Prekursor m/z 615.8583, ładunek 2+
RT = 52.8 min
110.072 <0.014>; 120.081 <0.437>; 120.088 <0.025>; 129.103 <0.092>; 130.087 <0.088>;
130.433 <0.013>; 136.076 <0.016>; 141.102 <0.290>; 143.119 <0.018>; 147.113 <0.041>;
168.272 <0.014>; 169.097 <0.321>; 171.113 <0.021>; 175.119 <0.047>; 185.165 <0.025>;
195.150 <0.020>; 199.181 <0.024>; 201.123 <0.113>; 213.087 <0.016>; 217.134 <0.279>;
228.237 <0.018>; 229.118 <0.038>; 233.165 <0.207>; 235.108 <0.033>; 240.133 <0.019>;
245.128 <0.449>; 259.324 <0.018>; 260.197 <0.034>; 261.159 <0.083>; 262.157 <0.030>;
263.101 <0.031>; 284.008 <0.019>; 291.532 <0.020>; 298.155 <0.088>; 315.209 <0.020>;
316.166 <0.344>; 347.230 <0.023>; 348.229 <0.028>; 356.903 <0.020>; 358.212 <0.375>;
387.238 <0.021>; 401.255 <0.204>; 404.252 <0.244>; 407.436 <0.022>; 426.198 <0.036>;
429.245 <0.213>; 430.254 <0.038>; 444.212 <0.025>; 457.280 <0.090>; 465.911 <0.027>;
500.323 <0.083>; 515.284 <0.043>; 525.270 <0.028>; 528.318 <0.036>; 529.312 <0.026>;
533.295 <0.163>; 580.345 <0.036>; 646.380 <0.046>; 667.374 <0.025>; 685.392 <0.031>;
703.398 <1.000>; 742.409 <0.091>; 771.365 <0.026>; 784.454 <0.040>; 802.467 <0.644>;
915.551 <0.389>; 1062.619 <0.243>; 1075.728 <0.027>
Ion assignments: 120.081 is Imm-F; 129.103 is y1-H2O; 130.087 is y1-NH3; 141.102 is a2; 143.119 is GI-CO internal; 147.113 is y1; 169.097 is b2; 171.113 is GI internal; 201.123 is SL internal; 217.134 is PF-CO internal; 233.165 is FL-CO internal; 245.128 is PF internal; 260.197 is y2; 261.159 is FL internal; 298.155 is b3-H2O; 316.166 is b3; 347.230 is y3; 358.212 is PFL internal; 401.255 is a4; 404.252 is y4; 429.245 is b4; 457.280 is PFLV internal; 500.323 is a5; 515.284 is y5-H2O; 528.318 is b5; 533.295 is y5; 580.345 is y11(2+); 646.380 is y6; 685.392 is y7-H2O; 703.398 is y7; 784.454 is y8-H2O; 802.467 is y8; 915.551 is y9; 1062.619 is y10
Top hit: APFLVGIEGSLK [0.99]
Modifications: none
Mass error: +0.1 ppm
Explained intensity: 88%
Protein match: Protein Mis18-beta (OIP5, O43482)
Species: Homo sapiens

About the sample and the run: Organism: Homo sapiens. Fragmentation used: HCD.